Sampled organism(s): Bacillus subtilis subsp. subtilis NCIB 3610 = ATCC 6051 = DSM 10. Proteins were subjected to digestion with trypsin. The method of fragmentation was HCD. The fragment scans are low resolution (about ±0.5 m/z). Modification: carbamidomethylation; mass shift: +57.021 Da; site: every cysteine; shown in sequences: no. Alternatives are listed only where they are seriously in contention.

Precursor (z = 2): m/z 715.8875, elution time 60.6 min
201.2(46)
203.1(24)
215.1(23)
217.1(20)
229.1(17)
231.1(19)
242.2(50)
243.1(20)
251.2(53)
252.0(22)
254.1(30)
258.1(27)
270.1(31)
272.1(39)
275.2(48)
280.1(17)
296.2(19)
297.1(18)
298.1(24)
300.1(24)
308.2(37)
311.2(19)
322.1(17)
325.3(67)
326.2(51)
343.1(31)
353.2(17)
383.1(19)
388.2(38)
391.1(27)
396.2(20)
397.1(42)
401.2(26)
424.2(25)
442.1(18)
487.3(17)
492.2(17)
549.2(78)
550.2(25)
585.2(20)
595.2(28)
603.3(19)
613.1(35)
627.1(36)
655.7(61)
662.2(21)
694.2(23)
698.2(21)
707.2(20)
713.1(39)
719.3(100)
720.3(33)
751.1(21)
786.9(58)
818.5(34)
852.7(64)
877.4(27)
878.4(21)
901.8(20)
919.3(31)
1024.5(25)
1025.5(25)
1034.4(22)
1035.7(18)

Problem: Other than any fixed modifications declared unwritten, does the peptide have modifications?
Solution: Yep: cyclisation to pyroglutamate on the N-terminus.

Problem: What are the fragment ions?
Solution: y7 (719.3), y5 (549.2), b4 (397.1), b3-18 (308.2), b6 (613.1), y8 (818.5), y7 13C (720.3), y9 (919.3), b6-18 (595.2), y5 13C (550.2), a3 (298.1), b7-18 (694.2), y10 (1034.4), b8-18 (751.1), y6 (662.2), a6 (585.2), y4 (492.2), y2 (322.1)

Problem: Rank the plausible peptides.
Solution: (-17.03)-QTIADTVGIGGIFR
Posterior probability: 99%

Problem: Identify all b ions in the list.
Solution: b4 and b6.

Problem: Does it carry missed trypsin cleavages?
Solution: Missed cleavages: none.

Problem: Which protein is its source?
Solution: Alpha-galactosidase (melA, O34645), residues 106 to 119.

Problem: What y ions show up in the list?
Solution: y2, y4, y5, y6, y7, y8, y9 and y10.